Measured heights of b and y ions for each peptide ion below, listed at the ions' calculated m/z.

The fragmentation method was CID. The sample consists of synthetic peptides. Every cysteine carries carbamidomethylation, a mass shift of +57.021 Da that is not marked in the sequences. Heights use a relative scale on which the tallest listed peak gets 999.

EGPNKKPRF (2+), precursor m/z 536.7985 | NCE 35
(322.19 30) y2
(338.22 30) y5++
(398.17 30) b4
(419.24 310) y3
(443.77 250) y7++
(454.26 310) b8++
(472.28 999) y8++
(547.34 290) y4
(654.36 40) b6
(675.43 70) y5

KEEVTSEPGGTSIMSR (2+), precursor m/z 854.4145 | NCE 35
(258.14 10) b2
(393.19 20) y3
(486.26 40) b4
(506.28 10) y4
(587.30 40) b5
(593.31 20) y5
(674.34 40) b6
(694.36 20) y6
(751.38 40) y7
(767.36 30) b15++
(790.37 30) y15++
(803.38 320) b7
(808.40 50) y8
(900.43 20) b8
(905.45 999) y9
(1034.49 120) y10
(1115.52 10) b11
(1121.53 210) y11
(1222.57 290) y12
(1315.64 20) b13
(1321.64 80) y13
(1446.68 10) b14
(1450.68 80) y14
(1579.73 40) y15

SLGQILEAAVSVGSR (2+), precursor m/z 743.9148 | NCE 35
(258.14 10) b3
(262.15 110) y2
(319.17 270) y3
(386.20 90) b4
(418.24 240) y4
(499.29 200) b5
(505.27 999) y5
(551.32 20) y11++
(604.34 490) y6
(612.37 200) b6
(615.35 40) y12++
(643.86 70) y13++
(675.38 400) y7
(700.40 130) y14++
(812.45 160) b8
(875.46 559) y9
(883.49 240) b9
(982.56 490) b10
(988.54 739) y10
(1069.59 160) b11
(1101.63 250) y11
(1168.66 70) b12
(1225.68 140) b13
(1286.71 50) y13
(1312.71 20) b14

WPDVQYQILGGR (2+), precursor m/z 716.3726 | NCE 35
(232.14 60) y2
(284.14 80) b2
(289.16 320) y3
(322.20 20) y6++
(399.17 100) b3
(402.25 390) y4
(403.73 60) y7++
(467.76 20) y8++
(498.23 160) b4
(515.33 310) y5
(517.29 20) y9++
(623.33 999) y11++
(626.29 170) b5
(643.39 380) y6
(789.36 70) b6
(806.45 869) y7
(917.42 170) b7
(934.51 979) y8
(1030.50 90) b8
(1033.58 420) y9
(1143.58 110) b9
(1148.61 450) y10
(1200.60 20) b10
(1245.66 340) y11
(1257.63 10) b11

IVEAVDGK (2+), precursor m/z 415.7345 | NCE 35
(213.16 999) b2
(309.66 11) y6++
(319.16 107) y3
(342.20 172) b3
(359.19 54) y7++
(418.23 86) y4
(489.27 462) y5
(512.31 54) b5
(618.31 827) y6
(627.33 161) b6
(717.38 279) y7

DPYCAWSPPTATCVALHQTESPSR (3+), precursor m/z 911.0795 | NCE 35
(376.15 30) b3
(446.24 60) y4
(536.18 60) b4
(607.22 130) b5
(676.33 30) y6
(743.36 10) y13++
(793.30 200) b6
(804.38 30) y7
(877.93 50) y16++
(880.33 230) b7
(926.45 999) y17++
(941.44 40) y8
(969.97 859) y18++
(1054.53 60) y9
(1063.01 609) y19++
(1098.53 410) y20++
(1125.56 30) y10
(1143.50 30) b20++
(1178.54 260) y21++
(1260.08 40) y22++

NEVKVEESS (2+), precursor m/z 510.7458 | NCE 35
(193.08 122) y2
(244.09 513) b2
(285.67 40) b5++
(322.12 95) y3
(343.16 364) b3
(389.20 27) y7++
(414.71 54) b7++
(451.17 54) y4
(453.72 54) y8++
(458.22 702) b8++
(471.26 40) b4
(550.24 108) y5
(570.32 81) b5
(678.33 486) y6
(699.37 203) b6
(777.40 999) y7
(828.41 270) b7
(915.44 108) b8

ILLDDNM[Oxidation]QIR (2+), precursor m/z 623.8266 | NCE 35
(227.18 230) b2
(288.20 60) y2
(340.26 60) b3
(396.69 20) y6++
(416.26 70) y3
(454.20 30) y7++
(455.29 60) b4
(510.74 999) y8++
(563.30 60) y4
(567.28 280) y9++
(570.31 80) b5
(677.34 120) y5
(684.36 10) b6
(792.37 190) y6
(831.39 30) b7
(907.39 490) y7
(959.45 30) b8
(1020.48 589) y8
(1072.53 70) b9
(1133.56 20) y9

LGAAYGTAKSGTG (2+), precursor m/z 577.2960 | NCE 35
(171.11 20) b2
(177.09 10) y2
(242.15 100) b3
(313.19 170) b4
(321.14 20) y4
(421.21 30) y9++
(449.24 250) y5
(456.72 20) y10++
(460.75 20) b10++
(476.25 410) b5
(489.26 10) b11++
(492.24 60) y11++
(520.27 250) y6
(533.27 130) b6
(539.78 170) b12++
(621.32 230) y7
(634.32 60) b7
(678.34 999) y8
(705.36 80) b8
(833.45 110) b9
(841.41 619) y9
(912.44 100) y10
(920.48 50) b10
(977.51 70) b11
(983.48 40) y11
(1040.50 20) y12

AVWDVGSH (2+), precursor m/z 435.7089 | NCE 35
(171.11 220) b2
(243.11 10) y2
(300.13 150) y3
(350.66 519) y6++
(357.19 380) b3
(399.20 90) y4
(400.19 40) y7++
(472.22 50) b4
(514.23 210) y5
(571.29 140) b5
(628.31 20) b6
(700.30 999) y6
(715.34 40) b7

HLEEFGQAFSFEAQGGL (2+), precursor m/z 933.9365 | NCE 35
(374.20 90) y4
(380.19 30) b3
(445.24 190) y5
(509.24 90) b4
(530.25 20) b9++
(574.28 180) y6
(647.30 20) b11++
(656.30 220) b5
(711.82 130) b12++
(713.33 90) b6
(721.35 210) y7
(747.34 290) b13++
(808.38 659) y8
(811.37 440) b14++
(839.88 300) b15++
(841.38 430) b7
(868.39 809) b16++
(912.42 609) b8
(955.45 260) y9
(1026.49 260) y10
(1059.49 999) b9
(1146.52 280) b10
(1154.55 70) y11
(1211.57 180) y12
(1293.59 360) b11
(1358.64 110) y13
(1422.63 280) b12
(1487.68 30) y14
(1493.67 190) b13
(1621.73 50) b14

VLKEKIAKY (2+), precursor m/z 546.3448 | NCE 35
(182.08 30) y1
(213.16 40) b2
(310.18 50) y2
(341.25 80) b3
(381.21 70) y3
(440.27 410) y7++
(455.81 999) b8++
(470.30 70) b4
(494.30 40) y4
(496.81 170) y8++
(598.39 20) b5
(622.39 60) y5
(711.48 40) b6
(751.43 180) y6
(782.51 120) b7
(879.53 210) y7
(910.61 40) b8

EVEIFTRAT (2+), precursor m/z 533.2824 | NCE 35
(191.10 50) y2
(229.12 80) b2
(298.16 20) y5++
(347.20 150) y3
(354.71 50) y6++
(358.16 100) b3
(419.23 140) y7++
(438.23 120) b7++
(448.25 410) y4
(468.76 220) y8++
(471.24 200) b4
(473.75 390) b8++
(595.32 999) y5
(618.31 90) b5
(708.40 190) y6
(719.36 120) b6
(837.45 290) y7
(875.46 150) b7
(946.50 80) b8

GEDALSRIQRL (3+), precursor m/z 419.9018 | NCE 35
(132.10 10) y1
(187.07 170) b2
(302.10 50) b3
(343.23 20) y5++
(365.18 30) b7++
(373.14 40) b4
(386.74 150) y6++
(443.29 160) y7++
(478.80 150) y8++
(486.22 20) b5
(529.35 20) y4
(536.32 999) y9++
(563.80 70) b10++